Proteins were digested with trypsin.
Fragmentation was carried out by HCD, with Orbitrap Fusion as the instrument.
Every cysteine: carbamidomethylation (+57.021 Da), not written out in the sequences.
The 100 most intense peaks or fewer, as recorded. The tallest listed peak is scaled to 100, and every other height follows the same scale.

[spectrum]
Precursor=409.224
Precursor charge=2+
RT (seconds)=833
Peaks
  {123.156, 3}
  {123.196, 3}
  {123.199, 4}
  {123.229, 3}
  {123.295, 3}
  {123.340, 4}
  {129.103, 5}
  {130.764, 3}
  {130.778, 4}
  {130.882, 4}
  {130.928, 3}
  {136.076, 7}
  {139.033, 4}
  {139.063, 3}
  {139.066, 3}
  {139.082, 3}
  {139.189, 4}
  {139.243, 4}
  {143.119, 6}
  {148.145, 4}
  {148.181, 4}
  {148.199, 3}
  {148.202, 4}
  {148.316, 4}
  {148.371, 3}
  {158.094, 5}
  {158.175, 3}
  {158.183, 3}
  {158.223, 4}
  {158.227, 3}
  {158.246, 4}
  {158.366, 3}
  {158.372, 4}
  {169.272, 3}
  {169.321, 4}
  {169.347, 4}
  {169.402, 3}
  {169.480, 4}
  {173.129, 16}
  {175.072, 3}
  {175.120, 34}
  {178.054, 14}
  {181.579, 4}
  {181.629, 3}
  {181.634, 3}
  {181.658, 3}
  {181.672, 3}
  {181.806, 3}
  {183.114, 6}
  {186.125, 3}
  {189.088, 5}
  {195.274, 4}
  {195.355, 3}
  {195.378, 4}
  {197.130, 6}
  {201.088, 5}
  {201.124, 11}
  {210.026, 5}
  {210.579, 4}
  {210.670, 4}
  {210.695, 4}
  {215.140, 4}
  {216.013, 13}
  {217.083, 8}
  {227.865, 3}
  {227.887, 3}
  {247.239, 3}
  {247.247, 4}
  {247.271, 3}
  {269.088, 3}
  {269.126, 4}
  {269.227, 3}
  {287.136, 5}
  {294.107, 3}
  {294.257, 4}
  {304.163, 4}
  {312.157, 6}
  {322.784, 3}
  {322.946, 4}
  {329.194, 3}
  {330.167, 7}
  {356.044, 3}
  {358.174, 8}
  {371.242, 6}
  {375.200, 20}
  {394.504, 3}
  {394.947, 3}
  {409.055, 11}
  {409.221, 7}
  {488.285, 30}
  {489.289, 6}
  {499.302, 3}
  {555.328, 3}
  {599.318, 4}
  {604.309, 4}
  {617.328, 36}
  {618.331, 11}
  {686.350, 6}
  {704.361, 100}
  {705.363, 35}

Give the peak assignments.
704.361,y6+
617.328,y5+
705.363,y6+ iso1
175.120,y1+
488.285,y4+
375.200,y3+
173.129,a2+
618.331,y5+ iso1
201.124,b2+
217.083,int(SE)
358.174,y3-NH3+
330.167,b3+
312.157,b3-H2O+
489.289,y4+ iso1
183.114,b2-H2O+
686.350,y6-H2O+
287.136,y2-NH3+
158.094,y1-NH3+
201.088,int(AE)
189.088,int(SE-CO)
599.318,y5-H2O+
304.163,y2+

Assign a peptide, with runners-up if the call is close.
ISEIAER, 99%